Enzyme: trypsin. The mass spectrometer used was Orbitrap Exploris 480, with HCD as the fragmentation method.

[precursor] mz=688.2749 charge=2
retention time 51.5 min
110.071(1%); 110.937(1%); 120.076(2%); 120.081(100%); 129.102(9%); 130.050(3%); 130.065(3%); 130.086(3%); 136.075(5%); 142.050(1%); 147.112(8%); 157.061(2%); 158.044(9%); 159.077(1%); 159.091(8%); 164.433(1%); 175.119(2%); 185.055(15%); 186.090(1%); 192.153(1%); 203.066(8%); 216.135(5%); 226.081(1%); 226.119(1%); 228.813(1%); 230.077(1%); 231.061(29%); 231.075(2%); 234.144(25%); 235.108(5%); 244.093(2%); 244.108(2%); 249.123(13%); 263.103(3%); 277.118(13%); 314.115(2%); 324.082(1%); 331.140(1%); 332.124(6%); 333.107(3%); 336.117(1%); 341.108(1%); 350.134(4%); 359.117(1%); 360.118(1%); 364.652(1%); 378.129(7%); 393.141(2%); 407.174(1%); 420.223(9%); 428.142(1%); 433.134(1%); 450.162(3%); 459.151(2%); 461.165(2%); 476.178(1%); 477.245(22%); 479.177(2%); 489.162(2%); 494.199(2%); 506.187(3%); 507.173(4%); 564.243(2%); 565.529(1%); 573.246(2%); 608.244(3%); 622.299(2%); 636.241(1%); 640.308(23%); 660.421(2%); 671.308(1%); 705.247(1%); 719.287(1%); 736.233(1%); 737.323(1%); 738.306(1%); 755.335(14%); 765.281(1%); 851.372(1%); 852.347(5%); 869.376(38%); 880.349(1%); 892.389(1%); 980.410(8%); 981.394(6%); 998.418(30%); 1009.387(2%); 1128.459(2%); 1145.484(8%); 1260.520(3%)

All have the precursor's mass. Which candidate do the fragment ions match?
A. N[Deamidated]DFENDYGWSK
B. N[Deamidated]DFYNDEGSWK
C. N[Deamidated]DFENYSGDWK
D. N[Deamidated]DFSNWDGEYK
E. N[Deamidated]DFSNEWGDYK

Pick A, N[Deamidated]DFENDYGWSK. Matched fragment ions of the b and y series: 14 for A, 9 for B, 10 for C, 8 for D and 7 for E.

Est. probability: 0.99
Peak annotations: 120.081: imm. F | 129.102: y1-18 | 130.086: y1-17 | 136.075: imm. Y | 147.112: y1 | 159.091: imm. W | 203.066: a2 | 216.135: y2-18 | 226.081: EN-18 internal | 230.077: ND internal | 231.061: b2 | 234.144: y2 | 235.108: DF-28 internal | 244.093: EN internal | 244.108: GW internal | 249.123: FE-28 internal | 263.103: DF internal | 277.118: FE internal | 331.140: GWS internal | 336.117: DYG internal | 341.108: END-18 internal | 350.134: a3 | 359.117: END internal | 360.118: b3-18 | 378.129: b3 | 393.141: NDY internal | 407.174: YGW internal | 420.223: y3 | 450.162: NDYG internal | 477.245: y4 | 479.177: a4 | 489.162: b4-18 | 494.199: YGWS internal | 506.187: DFEN internal | 507.173: b4 | 564.243: y9-18(2+) | 573.246: y9(2+) | 622.299: y5-18 | 640.308: y5 | 737.323: y6-18 | 738.306: y6-17 | 755.335: y6 | 851.372: y7-18 | 852.347: y7-17 | 869.376: y7 | 980.410: y8-18 | 981.394: y8-17 | 998.418: y8 | 1128.459: y9-17 | 1145.484: y9 | 1260.520: y10